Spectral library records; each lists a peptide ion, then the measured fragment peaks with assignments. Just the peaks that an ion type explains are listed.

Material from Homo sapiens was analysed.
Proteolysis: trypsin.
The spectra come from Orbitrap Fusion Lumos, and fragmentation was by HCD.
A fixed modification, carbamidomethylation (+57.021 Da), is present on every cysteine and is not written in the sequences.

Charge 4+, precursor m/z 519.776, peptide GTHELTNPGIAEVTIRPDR
175.119  94 (y1)
425.177  77 (b4)
428.753  100 (y7^2)
441.917  893 (y12^3)
454.217  120 (b9^2)
493.274  194 (y8^2)
515.520  173 (precursor-NH3^4)
515.770  112 (precursor-NH3^4 isotope)
528.793  999 (y9^2)
538.262  82 (b5)
585.335  532 (y10^2)
613.845  551 (y11^2)
621.298  88 (b6-H2O)
639.309  97 (b6)
662.372  596 (y12^2)
735.341  110 (b7-H2O)
753.351  254 (b7)
907.425  181 (b9)
Probability correct: 0.99